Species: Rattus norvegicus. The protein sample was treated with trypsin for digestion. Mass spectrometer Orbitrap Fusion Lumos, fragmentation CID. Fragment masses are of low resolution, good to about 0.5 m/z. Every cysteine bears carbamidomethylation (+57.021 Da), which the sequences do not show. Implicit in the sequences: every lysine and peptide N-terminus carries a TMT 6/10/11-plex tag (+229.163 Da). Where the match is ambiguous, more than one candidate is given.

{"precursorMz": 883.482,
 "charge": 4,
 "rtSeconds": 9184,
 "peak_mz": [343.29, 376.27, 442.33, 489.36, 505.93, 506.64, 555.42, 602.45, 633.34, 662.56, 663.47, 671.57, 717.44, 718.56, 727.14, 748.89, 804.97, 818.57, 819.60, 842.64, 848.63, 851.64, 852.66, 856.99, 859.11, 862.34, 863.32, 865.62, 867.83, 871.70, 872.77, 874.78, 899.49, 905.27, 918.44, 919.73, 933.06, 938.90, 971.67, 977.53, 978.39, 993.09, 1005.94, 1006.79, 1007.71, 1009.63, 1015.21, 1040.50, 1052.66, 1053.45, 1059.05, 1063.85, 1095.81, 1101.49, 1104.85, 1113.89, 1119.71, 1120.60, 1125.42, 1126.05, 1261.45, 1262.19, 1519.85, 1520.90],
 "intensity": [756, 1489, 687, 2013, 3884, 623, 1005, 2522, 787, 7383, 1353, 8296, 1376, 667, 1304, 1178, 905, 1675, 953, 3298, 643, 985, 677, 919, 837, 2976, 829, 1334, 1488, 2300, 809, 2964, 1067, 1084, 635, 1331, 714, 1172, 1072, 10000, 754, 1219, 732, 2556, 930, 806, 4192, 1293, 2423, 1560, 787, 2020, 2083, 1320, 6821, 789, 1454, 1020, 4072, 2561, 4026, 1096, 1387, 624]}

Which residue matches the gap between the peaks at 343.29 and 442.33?
The gap equals 99.04 and corresponds to valine (V), which has a residue mass of 99.07.

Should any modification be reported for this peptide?
No modifications to list.

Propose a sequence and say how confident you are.
* LVIPSRDPTDESKDSSGPANSTTDLLK (prob. 99%)

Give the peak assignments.
  977.53 b24^3
  671.57 b14^3
  662.56 b10^2
  1104.85 y17^2
  1015.21 b25^3
  1261.45 y20^2
  505.93 b7^2
  842.64 b20^3
  1006.79 b14^2
  602.45 y3
  1052.66 b26^3
  871.70 b21^3
  1095.81 y17-18^2
  1063.85 y26^3
  489.36 y2
  818.57 y5
  376.27 y1
  1519.85 y13
  717.44 y4
  919.73 y6
  727.14 b11^2
  1040.50 y16^2
  993.09 y24^3
  938.90 b23^3
  905.27 b22^3
  555.42 b3
  819.60 y5 13C
  633.34 b13^3
  343.29 b1
  442.33 b2
  718.56 y4 13C
  1520.90 y13 13C

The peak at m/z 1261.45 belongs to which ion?
m/z 1261.45 = y20^2; the last 20 residues (PTDESKDSSGPANSTTDLLK), charge 2+.

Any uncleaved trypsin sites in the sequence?
No cut occurred after R6 and K13, so the count is 2.

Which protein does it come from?
Tensin 1 (Tns1, A0A8I6A656), residues 1749 to 1775 (other genes whose proteins hold it: 1).